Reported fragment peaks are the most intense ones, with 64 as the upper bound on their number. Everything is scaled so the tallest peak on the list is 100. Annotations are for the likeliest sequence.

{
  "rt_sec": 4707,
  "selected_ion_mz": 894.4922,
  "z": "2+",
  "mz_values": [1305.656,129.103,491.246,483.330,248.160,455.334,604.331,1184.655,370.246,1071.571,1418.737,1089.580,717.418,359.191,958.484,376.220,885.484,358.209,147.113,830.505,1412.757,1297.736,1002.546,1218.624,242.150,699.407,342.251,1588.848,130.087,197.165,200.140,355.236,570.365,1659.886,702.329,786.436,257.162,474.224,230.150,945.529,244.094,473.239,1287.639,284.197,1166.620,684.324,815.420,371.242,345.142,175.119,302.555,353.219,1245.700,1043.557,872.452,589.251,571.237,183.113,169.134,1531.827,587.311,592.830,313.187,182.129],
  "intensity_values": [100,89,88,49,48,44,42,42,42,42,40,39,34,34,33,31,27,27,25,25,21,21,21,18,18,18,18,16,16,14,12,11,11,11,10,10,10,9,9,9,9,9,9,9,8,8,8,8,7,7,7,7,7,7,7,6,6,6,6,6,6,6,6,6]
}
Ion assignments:
147.113,y1
248.160,y2
376.220,y3
491.246,y4
604.331,y5
717.418,y6
830.505,y7
945.529,y8
1002.546,y9
1089.580,y10
1218.624,y11
1305.656,y12
1418.737,y13
1531.827,y14
1588.848,y15
1659.886,y16
200.140,b2
257.162,b3
370.246,b4
483.330,b5
570.365,b6
699.407,b7
786.436,b8
958.484,b10
1071.571,b11
1184.655,b12
592.830,b12++
1297.736,b13
1412.757,b14
129.103,y1-H2O
130.087,y1-NH3
230.150,y2-H2O
358.209,y3-H2O
359.191,y3-NH3
473.239,y4-H2O
474.224,y4-NH3
587.311,y5-NH3
1287.639,y12-H2O
182.129,b2-H2O
183.113,b2-NH3
353.219,b4-NH3
342.251,a4
455.334,a5
885.484,precursor-H2O++
242.150,int(AGL)
244.094,int(DQ)
284.197,int(GLI)
345.142,int(DQT)
355.236,int(AGLI)
Hits:
#1 KAGLISESGDILIDQTK (0.99)
Modified residues: none; Molecular formula: C77H134N20O28; Theoretical neutral mass: 1786.9676 Da; Error: +1.2 ppm; Bond coverage: 16 of 16; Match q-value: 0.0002; Neutral mass: 1786.970 Da; Order not fixed by the main ion series: none

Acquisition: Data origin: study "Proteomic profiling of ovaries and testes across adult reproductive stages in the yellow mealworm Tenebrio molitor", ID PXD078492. This sample is of Tenebrio molitor origin. Experimental condition: material: ovary; time: 1 days post-eclosion. Cleaved with trypsin. Run on Q Exactive HF, fragmented with HCD.